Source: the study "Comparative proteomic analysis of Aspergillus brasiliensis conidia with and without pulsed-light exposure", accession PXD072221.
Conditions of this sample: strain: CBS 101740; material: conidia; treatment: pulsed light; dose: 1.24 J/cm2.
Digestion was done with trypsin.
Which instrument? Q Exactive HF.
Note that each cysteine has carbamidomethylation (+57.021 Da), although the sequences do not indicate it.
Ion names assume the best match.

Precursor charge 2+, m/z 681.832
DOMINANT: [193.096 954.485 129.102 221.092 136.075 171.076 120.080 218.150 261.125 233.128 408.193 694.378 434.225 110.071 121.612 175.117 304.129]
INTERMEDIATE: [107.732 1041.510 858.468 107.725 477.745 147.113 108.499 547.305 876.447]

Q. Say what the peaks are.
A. 147.113 (y1 +K) | 218.150 (y2 +A) | 434.225 (y4 +TD) | 547.305 (y5 +I) | 694.378 (y6 +F) | 954.485 (y8 +PY) | 477.745 (y8++) | 1041.510 (y9 +S) | 221.092 (b2 +GY) | 129.102 (y1-H2O) | 304.129 (b3-H2O) | 193.096 (a2) | 233.128 (internal PY-CO) | 261.125 (internal PY) | 408.193 (internal PYF) | 120.080 (F immonium) | 136.075 (Y immonium)

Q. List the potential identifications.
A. GYTSPYFITDAK
Posterior probability: 99%

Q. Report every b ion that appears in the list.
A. b2.

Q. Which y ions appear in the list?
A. y1, y2, y4, y5, y6, y8 and y9.

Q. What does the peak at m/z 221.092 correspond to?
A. The peak at m/z 221.092 is assigned to b2, which represents the first 2 residues (GY), charge 1+.

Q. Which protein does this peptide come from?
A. Heat shock protein 60 (ASPBRDRAFT_47855, A0A1L9U6L5), residues 230 to 241.